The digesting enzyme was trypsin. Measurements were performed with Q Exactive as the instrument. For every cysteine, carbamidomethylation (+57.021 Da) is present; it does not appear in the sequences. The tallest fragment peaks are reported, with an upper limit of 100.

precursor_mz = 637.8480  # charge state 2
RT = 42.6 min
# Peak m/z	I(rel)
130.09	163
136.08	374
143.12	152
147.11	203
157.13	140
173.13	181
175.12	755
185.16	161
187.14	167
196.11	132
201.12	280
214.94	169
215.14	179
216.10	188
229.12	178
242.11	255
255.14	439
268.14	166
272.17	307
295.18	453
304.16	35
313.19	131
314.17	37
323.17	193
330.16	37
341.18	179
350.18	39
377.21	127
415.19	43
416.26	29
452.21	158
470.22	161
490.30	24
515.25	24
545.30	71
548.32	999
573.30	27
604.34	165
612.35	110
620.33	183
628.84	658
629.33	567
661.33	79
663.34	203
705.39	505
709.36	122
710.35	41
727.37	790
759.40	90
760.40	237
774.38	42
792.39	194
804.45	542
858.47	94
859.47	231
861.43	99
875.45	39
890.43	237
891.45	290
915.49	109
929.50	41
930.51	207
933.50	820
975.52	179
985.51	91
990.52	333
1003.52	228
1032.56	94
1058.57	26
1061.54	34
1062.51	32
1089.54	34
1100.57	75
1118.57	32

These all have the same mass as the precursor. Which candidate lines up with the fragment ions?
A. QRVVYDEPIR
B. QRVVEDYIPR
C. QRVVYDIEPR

B. Matching b and y ions: 7 for A, 12 for B and 8 for C.

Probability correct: 99%
Annotation:
548.32: y4
727.37: b6
175.12: y1
628.84: prec-H2O²⁺
629.33: prec-NH3²⁺
255.14: y2-NH3
136.08: Imm-Y
990.52: y8
272.17: y2
891.45: y7
201.12: int VE-CO
890.43: b7
1003.52: b8
663.34: y5
792.39: y6
323.17: y5-H2O²⁺
975.52: a8
229.12: int VE
268.14: b2-NH3
709.36: b6-H2O
612.35: b5
985.51: b8-H2O
1100.57: b9
774.38: y6-H2O
710.35: b6-NH3